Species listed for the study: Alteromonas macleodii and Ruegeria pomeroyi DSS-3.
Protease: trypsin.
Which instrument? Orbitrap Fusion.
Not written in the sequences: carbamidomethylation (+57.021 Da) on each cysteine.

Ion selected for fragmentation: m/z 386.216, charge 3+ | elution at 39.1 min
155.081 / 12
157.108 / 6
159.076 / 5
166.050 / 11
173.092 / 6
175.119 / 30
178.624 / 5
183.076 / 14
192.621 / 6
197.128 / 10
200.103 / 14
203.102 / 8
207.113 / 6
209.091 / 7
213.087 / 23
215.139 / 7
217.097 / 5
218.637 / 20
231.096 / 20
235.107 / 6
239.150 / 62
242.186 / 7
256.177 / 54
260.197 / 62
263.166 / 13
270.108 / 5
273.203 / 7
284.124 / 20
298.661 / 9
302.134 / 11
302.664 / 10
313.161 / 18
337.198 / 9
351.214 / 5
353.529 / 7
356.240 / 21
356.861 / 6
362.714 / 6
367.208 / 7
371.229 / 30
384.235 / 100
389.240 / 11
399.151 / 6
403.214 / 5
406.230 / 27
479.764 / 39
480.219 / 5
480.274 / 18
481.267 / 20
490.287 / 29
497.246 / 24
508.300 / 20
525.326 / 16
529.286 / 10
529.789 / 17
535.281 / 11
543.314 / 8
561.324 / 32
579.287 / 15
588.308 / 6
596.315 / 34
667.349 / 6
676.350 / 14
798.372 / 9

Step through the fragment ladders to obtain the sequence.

Precursor record: m/z 386.216 | charge 3+ | neutral mass 1155.626 Da.

y ions in order from the C-terminus, measured from water plus a proton (19.018):
y2 260.197: +241.179 = possibly K + L/I (order not shown)
y3 389.240: +129.043 = E
y4 490.287: +101.047 = T
y5 561.324: +71.037 = A
y6 676.350: +115.026 = D
Gap between the last y ion and the whole peptide (MH+): 480.28 = a gap, left open

Take a proton (1.007) as the start and read the b series from the N-terminus:
b2 256.177: +255.170 = possibly R + V (order not shown)
b3 384.235: +128.058 = Q
b5 596.315: +212.080 = possibly D + P (order not shown)
b6 667.349: +71.034 = A

From b 384.235, y 676.350 and the neutral mass: 97.06 = P

That gives [255.170]QPDATE[241.179]; these steps do not settle the rest.

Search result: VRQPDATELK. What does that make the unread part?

- VR: calculated 255.170, observed 255.170
- LK: calculated 241.179, observed 241.179
Total: 1155.625 Da calculated, 1155.626 Da from the precursor.

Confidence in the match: almost certain
Interpreted peaks: 260.197 = y2 +LK, 389.240 = y3 +E, 490.287 = y4 +T, 561.324 = y5 +A, 676.350 = y6 +D, 529.286 = y9^2 +RQP, 256.177 = b2 +VR, 384.235 = b3 +Q, 192.621 = b3^2, 596.315 = b5 +PD, 298.661 = b5^2, 667.349 = b6 +A, 242.186 = y2-H2O, 371.229 = y3-H2O, 543.314 = y5-H2O, 239.150 = b2-NH3, 367.208 = b3-NH3, 579.287 = b5-NH3, 356.240 = a3, 155.081 = int. AT-H2O, 173.092 = int. AT, 203.102 = int. TE-CO, 213.087 = int. PD, 231.096 = int. TE, 284.124 = int. PDA, 302.134 = int. ATE, 497.246 = int. RQPD